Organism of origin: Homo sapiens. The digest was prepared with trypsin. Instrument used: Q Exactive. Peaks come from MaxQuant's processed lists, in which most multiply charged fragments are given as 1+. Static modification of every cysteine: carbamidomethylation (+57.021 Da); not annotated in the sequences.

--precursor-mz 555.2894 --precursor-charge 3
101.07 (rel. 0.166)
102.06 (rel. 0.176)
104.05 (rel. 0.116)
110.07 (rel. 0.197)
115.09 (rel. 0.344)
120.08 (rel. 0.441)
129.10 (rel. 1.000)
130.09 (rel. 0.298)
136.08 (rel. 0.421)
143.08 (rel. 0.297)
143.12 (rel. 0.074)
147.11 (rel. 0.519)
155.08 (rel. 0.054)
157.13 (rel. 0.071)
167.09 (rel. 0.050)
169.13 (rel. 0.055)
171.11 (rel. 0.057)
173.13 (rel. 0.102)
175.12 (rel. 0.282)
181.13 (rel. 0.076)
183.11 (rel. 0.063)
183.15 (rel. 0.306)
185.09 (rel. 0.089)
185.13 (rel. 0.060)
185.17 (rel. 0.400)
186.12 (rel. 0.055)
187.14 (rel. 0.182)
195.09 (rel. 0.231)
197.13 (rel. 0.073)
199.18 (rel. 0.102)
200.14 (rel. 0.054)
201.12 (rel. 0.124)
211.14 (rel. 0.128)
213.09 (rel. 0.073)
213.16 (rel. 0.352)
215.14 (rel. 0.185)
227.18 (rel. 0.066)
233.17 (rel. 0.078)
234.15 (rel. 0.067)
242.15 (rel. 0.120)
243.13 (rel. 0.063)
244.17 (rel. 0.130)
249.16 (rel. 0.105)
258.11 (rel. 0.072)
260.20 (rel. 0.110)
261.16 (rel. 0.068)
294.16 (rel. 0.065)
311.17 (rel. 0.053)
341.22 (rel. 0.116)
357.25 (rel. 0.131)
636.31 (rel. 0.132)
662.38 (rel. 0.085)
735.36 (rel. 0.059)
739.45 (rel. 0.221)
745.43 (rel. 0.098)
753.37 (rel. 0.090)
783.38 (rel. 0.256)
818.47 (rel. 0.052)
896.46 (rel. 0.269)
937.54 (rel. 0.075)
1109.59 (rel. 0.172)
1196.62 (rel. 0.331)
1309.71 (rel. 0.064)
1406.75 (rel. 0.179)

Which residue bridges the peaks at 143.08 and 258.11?
Taking the difference yields 115.03, in agreement with aspartate (D), residue mass 115.03.

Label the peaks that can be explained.
ion	m/z
y1 +K	147.11
y6	662.38
y8 +FK	937.54
y10 +GD	1109.59
y11 +S	1196.62
y12 +I	1309.71
y13 +P	1406.75
b2 +AA	143.08
b3 +D	258.11
y1-H2O	129.10
y1-NH3	130.09
a2	115.09
Imm-E	102.06
Imm-F	120.08

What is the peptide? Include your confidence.
AADPISGDFKEISSVK
Certainty: confident, 99%

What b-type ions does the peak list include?
b2 and b3.